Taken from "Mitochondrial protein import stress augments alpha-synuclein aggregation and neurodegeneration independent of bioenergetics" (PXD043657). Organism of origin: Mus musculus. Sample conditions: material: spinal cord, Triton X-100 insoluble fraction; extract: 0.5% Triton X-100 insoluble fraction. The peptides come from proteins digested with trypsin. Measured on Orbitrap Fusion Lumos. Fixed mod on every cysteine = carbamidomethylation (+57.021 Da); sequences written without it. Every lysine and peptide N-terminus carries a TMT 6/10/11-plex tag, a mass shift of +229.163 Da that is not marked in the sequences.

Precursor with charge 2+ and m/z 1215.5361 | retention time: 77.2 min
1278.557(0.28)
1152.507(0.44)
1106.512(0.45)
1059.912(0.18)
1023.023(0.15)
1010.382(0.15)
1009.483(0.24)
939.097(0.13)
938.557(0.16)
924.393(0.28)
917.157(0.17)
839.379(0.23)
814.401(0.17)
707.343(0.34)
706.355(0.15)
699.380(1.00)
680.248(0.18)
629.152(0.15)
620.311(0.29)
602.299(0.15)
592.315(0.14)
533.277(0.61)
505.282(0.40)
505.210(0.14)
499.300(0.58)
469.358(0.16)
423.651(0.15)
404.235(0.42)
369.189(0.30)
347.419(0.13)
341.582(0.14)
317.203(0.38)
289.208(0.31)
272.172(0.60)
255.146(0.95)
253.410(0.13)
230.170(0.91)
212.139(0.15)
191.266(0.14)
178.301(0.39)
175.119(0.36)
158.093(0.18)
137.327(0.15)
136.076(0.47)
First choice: SSESSCGLDGDYEDAELNPR
Confidence: 99%
Monoisotopic mass: 2429.0492 Da; Precursor error: +3.5 ppm; Backbone bonds with an ion: 13 of 19; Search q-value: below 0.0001; Taxon: Mus musculus; Order taken from the database: C6-G7, L8-D9, G10-D11, Y12-E13, A15-E16, L17-N18
Matched peaks: 175.119 y(1), 272.172 y(2), 499.300 y(4), 699.380 y(6), 814.401 y(7), 1106.512 y(9), 1278.557 y(11), 317.203 b(1), 404.235 b(2), 533.277 b(3), 620.311 b(4), 707.343 b(5), 924.393 b(7), 1152.507 b(9), 158.093 y(1)-NH3, 255.146 y(2)-NH3, 369.189 y(3)-NH3, 602.299 b(4)-H2O, 289.208 a(1), 505.282 a(3), 592.315 a(4), 136.076 Imm-Y, 230.170 tag ion